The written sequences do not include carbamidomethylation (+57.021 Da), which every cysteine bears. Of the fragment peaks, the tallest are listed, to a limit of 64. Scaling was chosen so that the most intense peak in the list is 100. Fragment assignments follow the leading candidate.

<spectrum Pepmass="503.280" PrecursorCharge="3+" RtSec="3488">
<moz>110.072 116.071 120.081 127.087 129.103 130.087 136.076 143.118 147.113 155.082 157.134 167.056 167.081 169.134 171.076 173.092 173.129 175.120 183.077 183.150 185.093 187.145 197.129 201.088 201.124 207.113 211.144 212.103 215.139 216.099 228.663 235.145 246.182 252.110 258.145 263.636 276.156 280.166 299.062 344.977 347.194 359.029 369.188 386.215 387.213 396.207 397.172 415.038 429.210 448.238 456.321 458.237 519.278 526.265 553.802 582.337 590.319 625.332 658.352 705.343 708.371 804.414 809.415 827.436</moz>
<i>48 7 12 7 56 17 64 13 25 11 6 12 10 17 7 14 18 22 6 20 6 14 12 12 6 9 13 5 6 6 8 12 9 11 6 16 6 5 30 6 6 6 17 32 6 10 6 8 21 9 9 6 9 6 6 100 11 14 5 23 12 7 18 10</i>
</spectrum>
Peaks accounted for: 175.120 is y1; 386.215 is y3; 582.337 is y5; 429.210 is b5; 526.265 is b6; 263.636 is b6++; 625.332 is b7; 827.436 is b9; 369.188 is y3-NH3; 171.076 is b4-NH3++; 708.371 is b8-H2O; 809.415 is b9-H2O; 658.352 is b14-H2O++
Suggested sequence: KGDGAPVTTVPVPNR 99%
Mods: none
Calculated monoisotopic mass: 1506.8154 Da
Observed mass: 1506.818 Da
Order not shown by the fragments: K1-A5, P11-V12, P13-N14

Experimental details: The sample is from Homo sapiens. Sample details: strain: CMK; health: myeloid leukemia of Down syndrome (cell line); extract: anti-ARID3A pull-down. The proteins had been digested by trypsin. Acquired on Q Exactive HF with HCD.